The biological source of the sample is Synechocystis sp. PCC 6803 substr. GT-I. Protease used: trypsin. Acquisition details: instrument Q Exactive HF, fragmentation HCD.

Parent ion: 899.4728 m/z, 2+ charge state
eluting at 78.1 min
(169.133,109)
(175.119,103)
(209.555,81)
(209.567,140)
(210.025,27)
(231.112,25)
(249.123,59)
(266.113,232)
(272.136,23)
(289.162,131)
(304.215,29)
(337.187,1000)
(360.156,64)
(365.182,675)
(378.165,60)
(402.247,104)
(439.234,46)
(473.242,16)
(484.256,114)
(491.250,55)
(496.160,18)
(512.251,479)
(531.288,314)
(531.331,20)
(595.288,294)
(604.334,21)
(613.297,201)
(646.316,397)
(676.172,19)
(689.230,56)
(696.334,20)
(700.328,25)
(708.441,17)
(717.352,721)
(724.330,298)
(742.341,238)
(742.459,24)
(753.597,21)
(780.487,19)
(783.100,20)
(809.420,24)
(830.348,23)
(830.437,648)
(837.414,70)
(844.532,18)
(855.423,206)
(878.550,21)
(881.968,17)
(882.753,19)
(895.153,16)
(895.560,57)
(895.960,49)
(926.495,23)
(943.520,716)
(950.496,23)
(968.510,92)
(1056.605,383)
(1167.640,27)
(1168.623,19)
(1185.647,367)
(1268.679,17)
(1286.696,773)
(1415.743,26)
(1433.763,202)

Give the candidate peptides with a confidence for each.
(pyro)-QGPVFTEILLADEINR - very high

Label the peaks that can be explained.
y1 = 175.119, y2 = 289.162, y3 = 402.247, y4 = 531.288, y5 = 646.316, y6 = 717.352, y7 = 830.437, y8 = 943.520, y9 = 1056.605, y10 = 1185.647, y11 = 1286.696, y12 = 1433.763, b3 = 266.113, b4 = 365.182, b5 = 512.251, b6 = 613.297, b7 = 742.341, b8 = 855.423, b9 = 968.510, y2-NH3 = 272.136, y6-NH3 = 700.328, y8-NH3 = 926.495, y10-H2O = 1167.640, y10-NH3 = 1168.623, y11-H2O = 1268.679, y12-H2O = 1415.743, b6-H2O = 595.288, b7-H2O = 724.330, b8-H2O = 837.414, b9-H2O = 950.496, a4 = 337.187, a5 = 484.256, FT-H2O internal = 231.112, FT internal = 249.123, FTE-H2O internal = 360.156, FTE internal = 378.165, FTEI internal = 491.250

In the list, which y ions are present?
y1, y2, y3, y4, y5, y6, y7, y8, y9, y10, y11 and y12.

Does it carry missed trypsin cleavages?
No missed sites.

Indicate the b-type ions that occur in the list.
b3, b4, b5, b6, b7, b8 and b9.

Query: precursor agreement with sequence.
Error +0.1 ppm vs. calculated m/z 899.4727.